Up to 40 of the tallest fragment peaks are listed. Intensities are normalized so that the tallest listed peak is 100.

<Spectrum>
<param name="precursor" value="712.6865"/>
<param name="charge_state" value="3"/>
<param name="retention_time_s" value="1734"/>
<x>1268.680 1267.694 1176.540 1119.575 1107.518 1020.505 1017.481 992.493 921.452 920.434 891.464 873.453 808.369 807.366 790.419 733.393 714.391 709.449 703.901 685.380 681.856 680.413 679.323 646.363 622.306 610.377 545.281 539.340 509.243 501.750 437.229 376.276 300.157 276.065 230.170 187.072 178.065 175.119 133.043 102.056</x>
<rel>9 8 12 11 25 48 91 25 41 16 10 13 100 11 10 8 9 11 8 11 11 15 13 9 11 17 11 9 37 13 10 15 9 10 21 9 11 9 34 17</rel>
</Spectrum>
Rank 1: (tmt)-ELSSSGTEVPGC(cam)QEGLTR [90%]
Formula: C84[13C]4H147N24[15N]O34S
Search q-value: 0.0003
Taxon: Rattus norvegicus
Annotation:
m/z 175.119: y1+
m/z 920.434: y8+
m/z 1017.481: y9+
m/z 509.243: y9++
m/z 646.363: b4+
m/z 733.393: b5+
m/z 790.419: b6+
m/z 891.464: b7+
m/z 1020.505: b8+
m/z 1119.575: b9+
m/z 873.453: b7-H2O+
m/z 300.157: EGL internal
m/z 102.056: E immonium
m/z 133.043: C(cam) immonium
m/z 230.170: tag ion

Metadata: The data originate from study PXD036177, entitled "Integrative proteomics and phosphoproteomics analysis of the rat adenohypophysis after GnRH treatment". The sample material stems from Rattus norvegicus. Conditions of this sample: material: adenohypophysis; multiplexed conditions: negative control and GnRH (gonadorelin) treated. The protease here was trypsin. Precursors were fragmented using HCD; instrument: Q Exactive HF.